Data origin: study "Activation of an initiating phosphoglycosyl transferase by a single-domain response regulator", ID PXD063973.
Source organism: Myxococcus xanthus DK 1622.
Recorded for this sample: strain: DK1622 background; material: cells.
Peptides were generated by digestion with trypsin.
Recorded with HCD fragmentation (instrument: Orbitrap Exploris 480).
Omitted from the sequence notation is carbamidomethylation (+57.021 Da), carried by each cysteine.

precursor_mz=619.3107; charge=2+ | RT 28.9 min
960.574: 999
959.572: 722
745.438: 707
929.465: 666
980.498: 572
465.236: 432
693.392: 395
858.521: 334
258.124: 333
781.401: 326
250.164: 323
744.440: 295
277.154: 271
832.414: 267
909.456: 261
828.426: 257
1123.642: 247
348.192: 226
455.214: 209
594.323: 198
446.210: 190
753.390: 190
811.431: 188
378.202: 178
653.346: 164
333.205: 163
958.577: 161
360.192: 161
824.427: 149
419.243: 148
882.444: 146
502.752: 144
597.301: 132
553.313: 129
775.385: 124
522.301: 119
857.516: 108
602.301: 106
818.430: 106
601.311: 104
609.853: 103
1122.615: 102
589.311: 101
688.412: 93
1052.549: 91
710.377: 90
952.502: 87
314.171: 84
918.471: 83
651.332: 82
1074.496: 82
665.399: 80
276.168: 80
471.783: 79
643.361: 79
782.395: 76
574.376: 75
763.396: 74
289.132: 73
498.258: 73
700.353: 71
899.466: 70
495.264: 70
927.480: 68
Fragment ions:
522.301,y4
653.346,y5 +M
781.401,y6 +Q
909.456,y7 +Q
980.498,y8 +A
258.124,b2 +AW
763.396,y6-H2O
Peptide: AWAQQMSFLR [probable]
PTMs: none; Formula: C56H84N16O14S; Calculated monoisotopic mass: 1236.6074 Da; Error: -0.4 ppm; Intensity explained: 14%; Bonds covered: 5 of 9; Taxon: Myxococcus xanthus; Precursor neutral mass: 1236.607 Da; Peptide ends: one end was not made by the enzyme; Residues whose order the peaks leave open: A1-W2, S7-R10